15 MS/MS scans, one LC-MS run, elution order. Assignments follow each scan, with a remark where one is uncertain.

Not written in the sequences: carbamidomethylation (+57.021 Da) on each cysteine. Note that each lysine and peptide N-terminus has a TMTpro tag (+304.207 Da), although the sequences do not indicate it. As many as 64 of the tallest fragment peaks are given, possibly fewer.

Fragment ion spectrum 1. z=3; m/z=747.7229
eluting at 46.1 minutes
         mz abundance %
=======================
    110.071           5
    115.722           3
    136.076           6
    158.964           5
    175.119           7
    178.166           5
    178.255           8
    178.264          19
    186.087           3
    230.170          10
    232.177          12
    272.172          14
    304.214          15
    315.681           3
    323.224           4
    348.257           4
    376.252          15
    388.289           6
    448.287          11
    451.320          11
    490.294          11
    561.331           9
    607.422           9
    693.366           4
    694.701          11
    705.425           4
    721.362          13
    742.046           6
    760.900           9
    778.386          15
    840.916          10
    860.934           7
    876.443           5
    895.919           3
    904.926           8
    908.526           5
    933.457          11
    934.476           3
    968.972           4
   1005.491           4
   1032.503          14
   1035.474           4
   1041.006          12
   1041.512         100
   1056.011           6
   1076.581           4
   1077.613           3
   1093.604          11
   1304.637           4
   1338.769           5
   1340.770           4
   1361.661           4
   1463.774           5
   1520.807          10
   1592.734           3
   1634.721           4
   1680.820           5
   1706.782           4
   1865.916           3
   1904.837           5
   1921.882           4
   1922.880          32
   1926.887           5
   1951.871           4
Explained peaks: y1 (451.32), y2 (607.42), y2++ (304.21), y4 (908.53), y6 (1093.60), y9 (1463.77), y10 (1520.81), y10++ (760.90), y11 (1680.82), y11++ (840.92), y12++ (876.44), y13 (1865.92), y13++ (933.46), b1 (376.25), b2 (490.29), b3 (561.33), b4 (721.36), b5 (778.39), b7 (1035.47), b12 (1634.72), b13++ (895.92), y3-NH3 (705.43), y6-NH3 (1076.58), a1 (348.26), a4 (693.37), p-NH3+++ (742.05)
Top candidate: ANACGPCIGQWDRK - very strong
Molecular formula: C83[13C]14H155N25[15N]4O27S2
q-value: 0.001
Order not shown by the fragments: P6-C7, G9-Q10, W11-D12

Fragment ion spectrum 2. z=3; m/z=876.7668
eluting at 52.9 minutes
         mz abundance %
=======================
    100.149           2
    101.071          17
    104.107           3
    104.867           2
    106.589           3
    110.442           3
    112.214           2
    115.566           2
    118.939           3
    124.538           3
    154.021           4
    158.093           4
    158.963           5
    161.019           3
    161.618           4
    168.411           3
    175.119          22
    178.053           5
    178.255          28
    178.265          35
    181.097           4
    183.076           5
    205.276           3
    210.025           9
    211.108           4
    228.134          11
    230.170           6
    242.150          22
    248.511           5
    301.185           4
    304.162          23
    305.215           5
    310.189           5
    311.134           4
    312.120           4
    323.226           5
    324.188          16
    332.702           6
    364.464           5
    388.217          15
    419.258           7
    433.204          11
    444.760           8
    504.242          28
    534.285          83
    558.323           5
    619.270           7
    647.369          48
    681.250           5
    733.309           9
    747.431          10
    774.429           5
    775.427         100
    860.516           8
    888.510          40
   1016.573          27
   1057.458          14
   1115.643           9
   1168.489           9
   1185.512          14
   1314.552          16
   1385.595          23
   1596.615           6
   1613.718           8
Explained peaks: y1 (175.12), y2 (304.16), y3 (433.20), y4 (504.24), y5 (619.27), y6 (733.31), y9 (1057.46), y10 (1185.51), y11 (1314.55), y12 (1385.60), b1 (419.26), b2 (534.29), b3 (647.37), b4 (775.43), b5 (888.51), b6 (1016.57), b7 (1115.64), y1-NH3 (158.09), y10-NH3 (1168.49), a4 (747.43), a5 (860.52), internal QV (228.13), internal LQ (242.15), imm(Q) (101.07), whole tag (305.22)
Top candidate: NDLQLQVQAEQD(-h2o)NLNDAEER - strong
Molecular formula: C102[13C]7H175N31[15N]2O42
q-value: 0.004
Order not shown by the fragments: D12-L14

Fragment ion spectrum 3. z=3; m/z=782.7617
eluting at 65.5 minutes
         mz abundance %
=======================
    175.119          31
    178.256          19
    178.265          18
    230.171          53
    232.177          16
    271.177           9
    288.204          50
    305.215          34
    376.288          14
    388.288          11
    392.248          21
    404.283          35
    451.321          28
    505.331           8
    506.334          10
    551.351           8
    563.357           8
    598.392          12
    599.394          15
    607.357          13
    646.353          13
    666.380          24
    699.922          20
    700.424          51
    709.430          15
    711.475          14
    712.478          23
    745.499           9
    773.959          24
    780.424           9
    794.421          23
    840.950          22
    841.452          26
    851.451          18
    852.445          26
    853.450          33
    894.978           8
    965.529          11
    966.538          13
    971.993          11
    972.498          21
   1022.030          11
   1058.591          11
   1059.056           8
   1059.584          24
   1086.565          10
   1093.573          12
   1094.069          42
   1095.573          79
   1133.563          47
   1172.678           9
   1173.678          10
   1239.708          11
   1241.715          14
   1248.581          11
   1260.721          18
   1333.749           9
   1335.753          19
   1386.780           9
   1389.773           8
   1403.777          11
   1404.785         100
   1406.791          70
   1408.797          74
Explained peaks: y1 (175.12), y2 (288.20), y6 (646.35), y11 (1133.56), y12 (1248.58), y13++ (840.95), y15++ (971.99), b1 (404.28), b2 (551.35), b3 (666.38), b5++ (607.36), b9++ (794.42), y2-NH3 (271.18), a1 (376.29), whole tag (305.22), y13++ 13C (841.45), y15++ 13C (972.50)
Top candidate: VFDKDGN(-nh3)GYISAAELR - moderate

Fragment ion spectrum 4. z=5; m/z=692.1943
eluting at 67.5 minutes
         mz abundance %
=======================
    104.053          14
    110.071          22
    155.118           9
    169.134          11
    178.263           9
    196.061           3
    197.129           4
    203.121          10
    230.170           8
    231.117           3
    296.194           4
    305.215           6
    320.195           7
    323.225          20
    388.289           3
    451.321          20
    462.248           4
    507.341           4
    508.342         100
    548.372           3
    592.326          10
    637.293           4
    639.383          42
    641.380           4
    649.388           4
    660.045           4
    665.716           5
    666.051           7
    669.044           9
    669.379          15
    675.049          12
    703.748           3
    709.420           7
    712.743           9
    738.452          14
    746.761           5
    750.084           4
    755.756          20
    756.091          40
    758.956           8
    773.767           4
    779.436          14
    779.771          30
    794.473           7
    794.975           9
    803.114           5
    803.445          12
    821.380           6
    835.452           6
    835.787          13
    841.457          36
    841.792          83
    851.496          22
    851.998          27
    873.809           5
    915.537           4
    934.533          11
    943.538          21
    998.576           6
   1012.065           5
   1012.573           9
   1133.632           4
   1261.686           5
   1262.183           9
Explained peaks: y1 (451.32), y2 (508.34), y3 (639.38), y3++ (320.20), y4 (738.45), b10++ (709.42), b11++ (758.96), b12++ (794.47), b13++ (851.50), b15++ (943.54), b16++ (1012.07), b16+++ (675.05), b17+++ (712.74), b18+++ (755.76), b19+++ (779.44), b20+++ (803.11), b21++ (1261.69), b21+++ (841.46), b22+++ (873.81), b15-H2O++ (934.53), internal PV-CO (169.13), internal PV (197.13), internal VM-CO (203.12), internal VM (231.12), imm(M) (104.05), imm(H) (110.07), whole tag (305.22), b18+++ 13C (756.09), b19+++ 13C (779.77), b12++ 13C (794.98), b20+++ 13C (803.45), b21+++ 13C (841.79), b13++ 13C (852.00), b16++ 13C (1012.57), b21++ 13C (1262.18)
Top candidate: VTDRNITLSLVANPSHLEAADPVVMGK with an M+1 precursor - very strong
Molecular formula: C139[13C]14H257N37[15N]4O46S
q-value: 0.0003
Order not shown by the fragments: V1-L10, P14-S15

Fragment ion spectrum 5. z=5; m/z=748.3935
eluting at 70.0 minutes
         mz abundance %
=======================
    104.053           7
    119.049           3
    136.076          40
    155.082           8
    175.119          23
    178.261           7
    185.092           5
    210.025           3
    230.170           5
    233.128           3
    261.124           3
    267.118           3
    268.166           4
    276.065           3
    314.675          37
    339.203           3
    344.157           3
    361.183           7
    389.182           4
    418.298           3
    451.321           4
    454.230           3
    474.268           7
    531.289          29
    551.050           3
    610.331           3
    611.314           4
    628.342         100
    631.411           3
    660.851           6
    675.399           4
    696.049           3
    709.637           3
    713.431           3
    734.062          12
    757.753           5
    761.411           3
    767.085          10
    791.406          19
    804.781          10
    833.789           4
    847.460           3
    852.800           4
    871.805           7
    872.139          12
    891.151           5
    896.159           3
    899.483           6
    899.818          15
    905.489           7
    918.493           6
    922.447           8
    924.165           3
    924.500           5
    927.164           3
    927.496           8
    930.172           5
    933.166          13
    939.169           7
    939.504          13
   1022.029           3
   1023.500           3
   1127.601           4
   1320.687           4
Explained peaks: y1 (175.12), y3 (361.18), y4 (474.27), y5 (531.29), y6 (628.34), y6++ (314.68), y7 (791.41), y8 (922.45), y9 (1023.50), y23+++ (939.50), b12+++ (696.05), b13+++ (734.06), b14+++ (767.09), b15+++ (804.78), b16+++ (833.79), b17+++ (852.80), b18+++ (871.81), b19+++ (905.49), b20+++ (939.17), y3-NH3 (344.16), y6-H2O (610.33), y6-NH3 (611.31), internal PG (155.08), internal YP-CO (233.13), internal YP (261.12), internal PGI (268.17), internal PGIA (339.20), internal PGIAD (454.23), imm(M) (104.05), imm(Y) (136.08), b18+++ 13C (872.14)
Top candidate: CDIDIRKDLYANNVLSGGTTMYPGIADR with an M+1 precursor - strong
Molecular formula: C149[13C]14H264N40[15N]4O51S2
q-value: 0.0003
Order not shown by the fragments: C1-I5, R6-N12, A26-D27

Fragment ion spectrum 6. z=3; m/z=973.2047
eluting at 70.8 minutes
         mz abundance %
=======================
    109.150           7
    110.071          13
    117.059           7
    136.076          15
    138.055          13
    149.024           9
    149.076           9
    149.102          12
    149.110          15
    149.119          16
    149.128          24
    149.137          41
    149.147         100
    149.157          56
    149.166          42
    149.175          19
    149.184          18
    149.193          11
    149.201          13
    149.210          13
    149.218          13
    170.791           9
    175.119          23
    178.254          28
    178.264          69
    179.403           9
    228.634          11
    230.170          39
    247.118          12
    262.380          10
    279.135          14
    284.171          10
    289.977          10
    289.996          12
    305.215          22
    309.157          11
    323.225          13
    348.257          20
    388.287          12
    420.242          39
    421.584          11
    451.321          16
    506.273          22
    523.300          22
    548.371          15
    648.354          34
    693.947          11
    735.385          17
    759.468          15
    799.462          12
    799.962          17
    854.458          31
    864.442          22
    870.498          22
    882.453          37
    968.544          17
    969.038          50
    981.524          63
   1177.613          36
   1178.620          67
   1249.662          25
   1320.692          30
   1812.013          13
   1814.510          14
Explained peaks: y1 (175.12), y5 (523.30), y13 (1177.61), y18++ (968.54), b1 (420.24), b3 (648.35), b4 (735.39), b5 (882.45), b6 (981.52), b9++ (799.46), b11++ (870.50), y5-NH3 (506.27), b5-H2O (864.44), a5 (854.46), internal PSKAA (759.47), whole tag (305.22), b9++ 13C (799.96), y18++ 13C (969.04), y13 13C (1178.62)
Top candidate: DIDSFVPSKAAPAAAAAMAPPGPR with an M+1 precursor - strong
Molecular formula: C118[13C]14H212N30[15N]4O37S
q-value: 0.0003
Order not shown by the fragments: I2-D3, P7-K9, P12-A19, P20-P23

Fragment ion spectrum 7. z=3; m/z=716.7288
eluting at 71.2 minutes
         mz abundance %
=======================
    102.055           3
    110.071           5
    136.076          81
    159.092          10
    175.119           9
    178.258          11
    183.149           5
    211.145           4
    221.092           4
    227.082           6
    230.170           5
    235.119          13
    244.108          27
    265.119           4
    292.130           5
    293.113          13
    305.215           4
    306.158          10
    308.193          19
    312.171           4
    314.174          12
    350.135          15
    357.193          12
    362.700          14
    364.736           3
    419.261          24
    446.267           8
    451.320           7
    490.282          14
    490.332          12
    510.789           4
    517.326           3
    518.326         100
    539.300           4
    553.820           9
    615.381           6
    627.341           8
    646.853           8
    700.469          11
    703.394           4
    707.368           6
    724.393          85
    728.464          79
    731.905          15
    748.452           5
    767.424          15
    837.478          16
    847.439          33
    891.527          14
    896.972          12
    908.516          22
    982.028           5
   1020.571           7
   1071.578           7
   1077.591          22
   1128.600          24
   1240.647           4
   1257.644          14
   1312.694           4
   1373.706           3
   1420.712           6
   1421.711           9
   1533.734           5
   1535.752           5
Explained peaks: y1 (175.12), y2 (306.16), y4 (490.28), y5 (627.34), y5++ (314.17), y6 (724.39), y6++ (362.70), y7 (837.48), y8 (908.52), y9 (1071.58), y10 (1128.60), y11 (1257.64), y12 (1420.71), b1 (419.26), b2 (518.33), b3 (615.38), b4 (728.46), b5 (891.53), b6 (1020.57), b7 (1077.59), b8 (1240.65), y6-NH3 (707.37), a2 (490.33), a4 (700.47), internal PI-CO (183.15), internal PI (211.15), internal GY (221.09), internal PH (235.12), internal YE-CO (265.12), internal GYA (292.13), internal YE (293.11), internal YEG (350.14), imm(E) (102.06), imm(H) (110.07), imm(Y) (136.08), whole tag (305.22), y12 13C (1421.71)
Top candidate: NVPIYEGYALPHAIMR - very strong
Molecular formula: C93[13C]7H155N23[15N]2O25S
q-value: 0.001
Order not shown by the fragments: A13-I14

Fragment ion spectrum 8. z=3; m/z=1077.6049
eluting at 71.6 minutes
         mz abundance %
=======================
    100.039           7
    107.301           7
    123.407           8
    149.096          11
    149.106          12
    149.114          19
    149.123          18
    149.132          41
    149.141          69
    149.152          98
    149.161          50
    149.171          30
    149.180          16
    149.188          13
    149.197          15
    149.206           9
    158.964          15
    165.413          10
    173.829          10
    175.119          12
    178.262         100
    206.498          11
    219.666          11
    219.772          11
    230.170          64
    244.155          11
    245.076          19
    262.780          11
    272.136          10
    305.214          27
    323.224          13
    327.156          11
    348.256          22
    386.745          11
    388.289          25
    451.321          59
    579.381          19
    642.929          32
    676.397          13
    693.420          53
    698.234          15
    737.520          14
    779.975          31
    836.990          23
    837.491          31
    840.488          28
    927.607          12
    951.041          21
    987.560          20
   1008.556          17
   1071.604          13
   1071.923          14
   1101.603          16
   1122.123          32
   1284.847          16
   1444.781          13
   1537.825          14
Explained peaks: y1 (451.32), y2 (579.38), y3 (693.42), y4 (840.49), y5 (987.56), y6 (1101.60), b1 (737.52), b3 (1284.85), b3++ (642.93), b7++ (836.99), b9++ (951.04), b10++ (1008.56), b12++ (1122.12), y3-NH3 (676.40), p-NH3+++ (1071.60), whole tag (305.21), b7++ 13C (837.49)
Top candidate: KKDASDDLDDLNFFNQK with an M+1 precursor - very strong
Molecular formula: C119[13C]28H233N27[15N]8O44
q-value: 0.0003
Order not shown by the fragments: K2-D3, A4-D7, L8-D9

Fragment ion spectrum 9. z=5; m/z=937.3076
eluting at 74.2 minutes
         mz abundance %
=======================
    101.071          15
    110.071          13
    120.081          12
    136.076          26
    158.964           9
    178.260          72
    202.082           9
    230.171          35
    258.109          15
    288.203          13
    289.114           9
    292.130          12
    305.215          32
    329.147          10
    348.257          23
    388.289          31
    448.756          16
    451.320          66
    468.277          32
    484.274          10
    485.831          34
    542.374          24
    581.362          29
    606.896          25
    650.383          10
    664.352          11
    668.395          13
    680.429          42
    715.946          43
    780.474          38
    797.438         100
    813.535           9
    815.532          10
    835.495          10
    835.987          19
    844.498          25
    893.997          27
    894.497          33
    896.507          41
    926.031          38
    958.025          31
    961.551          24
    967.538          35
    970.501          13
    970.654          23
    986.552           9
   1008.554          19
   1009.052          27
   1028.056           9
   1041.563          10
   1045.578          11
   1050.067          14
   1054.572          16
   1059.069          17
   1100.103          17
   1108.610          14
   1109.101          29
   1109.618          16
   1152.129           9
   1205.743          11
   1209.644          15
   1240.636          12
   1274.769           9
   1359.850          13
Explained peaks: y1 (451.32), y3 (970.65), y3++ (485.83), y4++ (542.37), y5++ (606.90), y6 (1359.85), y6++ (680.43), y7++ (715.95), y8++ (780.47), y9++ (844.50), y10++ (926.03), y11++ (961.55), b1 (468.28), b2 (581.36), b3 (668.40), b4 (797.44), b5 (896.51), b6 (967.54), b7 (1054.57), b9 (1240.64), b11++ (894.00), b12++ (958.03), b13++ (1008.55), b14++ (1059.07), b15++ (1108.61), b16++ (1152.13), b17++ (1209.64), y9-H2O++ (835.50), y9-NH3++ (835.99), b3-H2O (650.38), b14-H2O++ (1050.07), b15-NH3++ (1100.10), internal QE (258.11), internal YQ (292.13), internal QEA (329.15), imm(Q) (101.07), imm(F) (120.08), imm(Y) (136.08), whole tag (305.22), b11++ 13C (894.50), b13++ 13C (1009.05)
Top candidate: YLSEVASGENKQTTVSN(deam)SQQAYQEAFEISKK - weak or YLSEVASGENKQTTVSNSQQAYQEAFEISKK with an M+1 precursor - very weak or YLSEVASGENKQTTVSNSQQ(deam)AYQEAFEISKK - very weak or YLSEVASGENKQTTVSNSQ(deam)QAYQEAFEISKK - very weak
The 1 Da shift has two readings: isotope or deamidation.

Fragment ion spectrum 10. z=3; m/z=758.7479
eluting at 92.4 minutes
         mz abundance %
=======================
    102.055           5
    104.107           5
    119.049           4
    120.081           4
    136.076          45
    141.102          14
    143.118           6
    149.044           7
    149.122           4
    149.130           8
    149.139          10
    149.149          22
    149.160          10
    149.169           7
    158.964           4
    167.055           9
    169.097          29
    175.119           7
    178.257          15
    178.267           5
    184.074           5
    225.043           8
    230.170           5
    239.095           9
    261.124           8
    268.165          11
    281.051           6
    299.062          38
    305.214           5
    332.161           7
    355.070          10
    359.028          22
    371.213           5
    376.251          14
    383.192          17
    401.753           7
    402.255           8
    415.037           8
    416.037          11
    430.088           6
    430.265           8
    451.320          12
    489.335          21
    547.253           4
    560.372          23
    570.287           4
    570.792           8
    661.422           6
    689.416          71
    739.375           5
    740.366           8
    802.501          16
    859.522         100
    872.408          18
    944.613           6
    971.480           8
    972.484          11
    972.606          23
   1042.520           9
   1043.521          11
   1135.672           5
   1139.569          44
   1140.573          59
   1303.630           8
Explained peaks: y1 (175.12), y5 (547.25), y8 (872.41), y9 (971.48), y10 (1042.52), y11 (1139.57), y11++ (570.29), b1 (376.25), b2 (489.34), b3 (560.37), b4 (689.42), b5 (802.50), b6 (859.52), b7 (972.61), b8 (1135.67), y7-H2O (739.38), y7-NH3 (740.37), a4 (661.42), a7 (944.61), internal PA-CO (141.10), internal PA (169.10), internal YP (261.12), internal PAV (268.17), internal YPA (332.16), internal PAVD (383.19), imm(E) (102.06), imm(Y) (136.08), whole tag (305.21), y10 13C (1043.52), y11 13C (1140.57)
Top candidate: AIAELGIYPAVDPLD(-h2o)STSR - very weak or AIAELGIYPAVDPLDST(-h2o)SR - very weak or AIAELGIYPAVDPLDS(-h2o)TSR - very weak or AIAELGIYPAVDPLDSTS(-h2o)R - very weak
The peaks do not settle the modification site.

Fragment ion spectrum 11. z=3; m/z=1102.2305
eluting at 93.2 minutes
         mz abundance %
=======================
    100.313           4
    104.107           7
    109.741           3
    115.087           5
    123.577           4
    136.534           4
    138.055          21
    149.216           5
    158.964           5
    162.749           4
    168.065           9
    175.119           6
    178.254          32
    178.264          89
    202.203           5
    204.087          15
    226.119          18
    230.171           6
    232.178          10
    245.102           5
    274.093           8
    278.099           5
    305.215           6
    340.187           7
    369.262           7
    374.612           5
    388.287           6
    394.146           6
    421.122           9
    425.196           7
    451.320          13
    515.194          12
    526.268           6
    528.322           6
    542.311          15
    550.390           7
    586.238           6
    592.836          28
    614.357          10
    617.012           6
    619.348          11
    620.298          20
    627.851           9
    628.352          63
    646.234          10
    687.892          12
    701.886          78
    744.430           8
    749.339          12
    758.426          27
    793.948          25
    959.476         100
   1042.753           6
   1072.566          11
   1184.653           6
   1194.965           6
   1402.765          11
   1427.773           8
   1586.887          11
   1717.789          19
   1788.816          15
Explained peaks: y1 (175.12), y4 (620.30), y5 (749.34), y7 (959.48), y8 (1072.57), y13 (1717.79), y14 (1788.82), b1++ (369.26), b4++ (542.31), b5 (1184.65), b5++ (592.84), b6++ (628.35), b7 (1402.77), b7++ (701.89), b8++ (758.43), b9 (1586.89), b9++ (793.95), b6-H2O++ (619.35), internal PQ (226.12), internal PIE (340.19), internal CEM (421.12), internal PQCE (515.19), internal PIEW (526.27), internal PQCEM (646.23), whole tag (305.22)
Top candidate: KCGETAFIAPQCEMIPIEWVCR with an M+1 precursor - very strong
Molecular formula: C133[13C]14H233N33[15N]4O40S4
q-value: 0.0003
Order not shown by the fragments: C2-E4, P10-M14, P16-I17, W19-C21

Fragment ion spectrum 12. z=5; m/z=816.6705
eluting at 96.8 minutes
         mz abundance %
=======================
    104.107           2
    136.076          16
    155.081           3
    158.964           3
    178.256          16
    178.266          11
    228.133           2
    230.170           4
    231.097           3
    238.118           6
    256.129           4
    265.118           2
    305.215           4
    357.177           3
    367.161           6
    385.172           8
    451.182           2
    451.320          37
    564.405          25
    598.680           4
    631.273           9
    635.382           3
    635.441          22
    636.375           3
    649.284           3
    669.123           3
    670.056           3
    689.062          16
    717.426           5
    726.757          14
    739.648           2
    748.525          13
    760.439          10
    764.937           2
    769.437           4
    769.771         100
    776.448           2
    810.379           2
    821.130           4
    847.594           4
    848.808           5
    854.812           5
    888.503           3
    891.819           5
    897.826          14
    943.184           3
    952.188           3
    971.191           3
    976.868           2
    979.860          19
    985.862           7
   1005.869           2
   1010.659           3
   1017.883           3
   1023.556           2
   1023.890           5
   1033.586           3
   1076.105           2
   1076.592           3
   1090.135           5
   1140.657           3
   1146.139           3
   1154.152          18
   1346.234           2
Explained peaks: y1 (451.32), y2 (564.41), y3 (635.44), y4 (748.53), y5 (847.59), y6 (1010.66), b14+++ (598.68), b15+++ (636.38), b16+++ (670.06), b17+++ (689.06), b18+++ (726.76), b19++ (1154.15), b19+++ (769.77), b21+++ (821.13), b22+++ (854.81), b23++ (1346.23), b23+++ (897.83), b24+++ (952.19), b25+++ (985.86), b26+++ (1023.56), b14-H2O++ (888.50), internal PG (155.08), internal TE (231.10), internal PGT-H2O (238.12), internal PGT (256.13), internal YT (265.12), internal EPGT (385.17), internal GTEY (451.18), internal PGTEYT (649.28), imm(Y) (136.08), whole tag (305.22), b26+++ 13C (1023.89)
Top candidate: EVVPRPRPGVTEATITGLEPGTEYTIYVIALK with an M+1 precursor - very strong
Molecular formula: C174[13C]14H307N41[15N]4O54
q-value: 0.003
Order not shown by the fragments: E1-T14, P20-G21

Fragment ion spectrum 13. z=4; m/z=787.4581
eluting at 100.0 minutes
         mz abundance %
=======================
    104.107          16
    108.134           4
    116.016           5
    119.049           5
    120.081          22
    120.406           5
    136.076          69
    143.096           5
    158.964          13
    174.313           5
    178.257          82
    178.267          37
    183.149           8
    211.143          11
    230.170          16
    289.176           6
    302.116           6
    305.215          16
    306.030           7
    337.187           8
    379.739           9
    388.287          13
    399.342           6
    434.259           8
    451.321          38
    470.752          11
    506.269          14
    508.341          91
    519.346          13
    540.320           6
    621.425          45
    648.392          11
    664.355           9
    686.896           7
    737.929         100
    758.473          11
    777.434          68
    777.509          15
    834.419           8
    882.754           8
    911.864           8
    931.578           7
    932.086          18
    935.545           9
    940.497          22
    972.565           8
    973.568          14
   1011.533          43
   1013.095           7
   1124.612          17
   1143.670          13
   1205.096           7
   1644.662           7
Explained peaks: y1 (451.32), y2 (508.34), y3 (621.43), y5 (777.51), y12++ (931.58), b2 (519.35), b3 (648.39), b4 (777.43), b5 (940.50), b6 (1011.53), b7 (1124.61), internal PDLK (758.47), internal PDLKVD (972.57), imm(Y) (136.08), whole tag (305.22), y12++ 13C (932.09), internal PDLKVD 13C (973.57)
Top candidate: TIEEYAICPDLKVDLGVLGK with an M+1 precursor - very strong
Molecular formula: C124[13C]21H240N26[15N]6O41S
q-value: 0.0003
Order not shown by the fragments: T1-I2, P9-L15, G16-V17

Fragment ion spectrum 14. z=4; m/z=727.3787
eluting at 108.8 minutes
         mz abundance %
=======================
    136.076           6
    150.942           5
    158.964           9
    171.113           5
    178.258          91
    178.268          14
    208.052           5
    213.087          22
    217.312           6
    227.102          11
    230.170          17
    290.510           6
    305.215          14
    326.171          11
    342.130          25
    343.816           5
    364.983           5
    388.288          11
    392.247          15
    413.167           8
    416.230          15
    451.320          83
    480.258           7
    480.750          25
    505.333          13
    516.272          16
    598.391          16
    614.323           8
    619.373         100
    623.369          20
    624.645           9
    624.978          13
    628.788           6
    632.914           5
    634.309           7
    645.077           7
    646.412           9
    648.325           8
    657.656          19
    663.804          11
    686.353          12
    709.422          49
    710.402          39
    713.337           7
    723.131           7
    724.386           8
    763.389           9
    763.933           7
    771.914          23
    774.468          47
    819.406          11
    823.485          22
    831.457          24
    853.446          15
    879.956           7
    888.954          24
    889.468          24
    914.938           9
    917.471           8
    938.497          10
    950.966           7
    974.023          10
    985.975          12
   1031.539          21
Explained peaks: nothing assigned
Top candidate: not identified

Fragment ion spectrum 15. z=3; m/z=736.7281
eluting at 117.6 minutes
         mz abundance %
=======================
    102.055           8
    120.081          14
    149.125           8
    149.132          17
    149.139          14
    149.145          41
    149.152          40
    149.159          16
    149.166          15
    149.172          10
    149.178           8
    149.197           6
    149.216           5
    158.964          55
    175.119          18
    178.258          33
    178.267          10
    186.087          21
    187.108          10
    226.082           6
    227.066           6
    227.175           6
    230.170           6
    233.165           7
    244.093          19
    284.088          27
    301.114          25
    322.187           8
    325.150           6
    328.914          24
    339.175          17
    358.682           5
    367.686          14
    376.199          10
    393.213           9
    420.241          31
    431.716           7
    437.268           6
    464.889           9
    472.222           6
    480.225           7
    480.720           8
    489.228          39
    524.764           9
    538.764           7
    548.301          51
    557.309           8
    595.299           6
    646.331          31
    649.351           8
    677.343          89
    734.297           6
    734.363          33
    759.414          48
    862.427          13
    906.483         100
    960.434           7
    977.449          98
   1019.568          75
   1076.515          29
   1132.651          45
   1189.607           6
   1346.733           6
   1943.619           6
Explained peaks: y1 (175.12), y2 (322.19), y5 (646.33), y6 (759.41), y7 (906.48), y8 (1019.57), y9 (1132.65), b1 (420.24), b2 (548.30), b3 (677.34), b4 (734.36), b5 (862.43), b6 (977.45), b7 (1076.52), b8 (1189.61), a3 (649.35), internal GQ (186.09), internal LL (227.18), internal QD (244.09), internal GQD (301.11), internal ID(-h2o)N (325.15), internal FID(-h2o)N (472.22), imm(E) (102.06), imm(F) (120.08)
Top candidate: DQEGQDVLLFID(-h2o)NIFR - strong
Molecular formula: C94[13C]7H155N23[15N]2O30
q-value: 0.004
Order not shown by the fragments: D12-I14

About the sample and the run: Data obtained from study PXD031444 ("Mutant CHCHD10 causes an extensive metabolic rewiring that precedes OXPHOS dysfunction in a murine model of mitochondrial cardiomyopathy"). Species sampled: Mus musculus. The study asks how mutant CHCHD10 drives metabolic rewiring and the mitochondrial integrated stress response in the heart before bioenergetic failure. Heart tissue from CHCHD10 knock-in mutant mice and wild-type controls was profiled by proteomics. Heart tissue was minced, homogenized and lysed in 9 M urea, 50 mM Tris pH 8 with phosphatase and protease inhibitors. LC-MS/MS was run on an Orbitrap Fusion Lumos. Recorded for this sample: material: heart. enzyme=trypsin. Measured on Orbitrap Fusion Lumos (HCD).